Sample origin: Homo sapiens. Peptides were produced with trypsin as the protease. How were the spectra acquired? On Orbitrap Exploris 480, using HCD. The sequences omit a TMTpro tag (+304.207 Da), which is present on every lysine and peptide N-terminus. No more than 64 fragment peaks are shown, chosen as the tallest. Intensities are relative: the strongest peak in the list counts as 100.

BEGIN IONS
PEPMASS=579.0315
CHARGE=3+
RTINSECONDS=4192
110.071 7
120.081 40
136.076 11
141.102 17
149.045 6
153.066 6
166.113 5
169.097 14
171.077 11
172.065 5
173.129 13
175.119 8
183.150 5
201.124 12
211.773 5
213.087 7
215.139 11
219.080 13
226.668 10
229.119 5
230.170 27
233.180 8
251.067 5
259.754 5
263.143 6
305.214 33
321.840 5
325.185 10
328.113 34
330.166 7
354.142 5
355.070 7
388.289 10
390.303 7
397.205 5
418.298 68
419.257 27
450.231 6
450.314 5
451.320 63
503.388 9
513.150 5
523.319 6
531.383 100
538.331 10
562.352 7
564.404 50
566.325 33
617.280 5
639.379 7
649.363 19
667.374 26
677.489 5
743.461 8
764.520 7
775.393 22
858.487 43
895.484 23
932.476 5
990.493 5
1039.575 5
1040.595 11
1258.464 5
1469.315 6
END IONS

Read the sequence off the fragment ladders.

The precursor is at m/z 579.0315, its charge is 3+, and its neutral mass is 1734.073 Da.

In the y series, reading runs from the C-terminus and begins at water plus a proton (19.018):
y1 451.320: +432.302 = K(+304.21)
y2 564.404: +113.084 = L/I
y3 677.489: +113.085 = L/I
y4 764.520: +87.031 = S
Step from the final y ion to the whole peptide (MH+): 970.56 = a gap (residues unknown)

Stepping through the b ions from the N-terminus, beginning from a proton (1.007):
b1 418.298: +417.291 = L/I with the terminal +304.21
b2 531.383: +113.085 = L/I
b4 743.461: +212.078 = a gap that could be D + P
b5 858.487: +115.026 = D

Across the two ladders, b 858.487 to the complement of y 764.520: 113.08 = L/I

These steps get as far as LL<212.078>DLSLLK, leaving the gaps open. L is written for L/I.

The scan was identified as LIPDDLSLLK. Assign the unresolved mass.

- PD: calculated 212.080, observed 212.078
Total: 1734.079 Da calculated, 1734.073 Da from the precursor.

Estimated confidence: almost certain, 99%
Labelled peaks:
  451.320 y1
  564.404 y2
  677.489 y3
  764.520 y4
  418.298 b1
  531.383 b2
  743.461 b4
  858.487 b5
  1040.595 b7-H2O
  390.303 a1
  503.388 a2
  328.113 int(PDD)
  305.214 cleaved tag